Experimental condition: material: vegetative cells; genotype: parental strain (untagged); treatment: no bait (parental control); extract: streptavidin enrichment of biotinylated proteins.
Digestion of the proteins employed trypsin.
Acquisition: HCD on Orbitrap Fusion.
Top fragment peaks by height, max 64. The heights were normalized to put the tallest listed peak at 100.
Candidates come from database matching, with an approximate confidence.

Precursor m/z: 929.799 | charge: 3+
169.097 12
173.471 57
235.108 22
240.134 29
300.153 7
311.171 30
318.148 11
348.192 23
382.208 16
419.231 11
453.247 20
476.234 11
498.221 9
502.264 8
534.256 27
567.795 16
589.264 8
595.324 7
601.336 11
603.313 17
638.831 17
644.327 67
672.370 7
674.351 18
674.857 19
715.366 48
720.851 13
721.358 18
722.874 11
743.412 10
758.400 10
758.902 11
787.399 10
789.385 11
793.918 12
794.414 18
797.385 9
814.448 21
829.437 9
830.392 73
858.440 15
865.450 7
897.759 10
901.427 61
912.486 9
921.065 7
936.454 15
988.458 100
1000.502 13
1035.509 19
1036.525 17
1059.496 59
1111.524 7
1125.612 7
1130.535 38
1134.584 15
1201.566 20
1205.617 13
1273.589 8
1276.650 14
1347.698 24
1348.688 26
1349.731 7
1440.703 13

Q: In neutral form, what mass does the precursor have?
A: That works out to 2786.375 Da: (m/z − 1.00728) × 3.

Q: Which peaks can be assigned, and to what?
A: 476.234 = y_4, 644.327 = y_6, 715.366 = y_7, 830.392 = y_8, 901.427 = y_9, 988.458 = y_10, 1059.496 = y_11, 1130.535 = y_12, 1201.566 = y_13, 1440.703 = y_16, 720.851 = y_16^2+, 235.108 = b_2, 348.192 = b_3, 419.231 = b_4, 534.256 = b_5, 789.385 = b_8, 936.454 = b_9, 1035.509 = b_10, 1134.584 = b_11, 1205.617 = b_12, 1276.650 = b_13, 1347.698 = b_14, 169.097 = internal AP, 240.134 = internal AAP, 311.171 = internal AAAP, 382.208 = internal PAAAA, 453.247 = internal PAAAAA, 498.221 = internal PAAEE, 502.264 = internal PSAFV, 601.336 = internal PSAFVV, 721.358 = y_16^2+ isotope

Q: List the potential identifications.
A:
* AYLADPSAFVVAAAPAAAAASADAPAAEEK (high, 99%)

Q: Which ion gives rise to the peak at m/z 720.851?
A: You are looking at y_16^2+ at m/z 720.851, which corresponds to the last 16 residues (PAAAAASADAPAAEEK), charge 2+.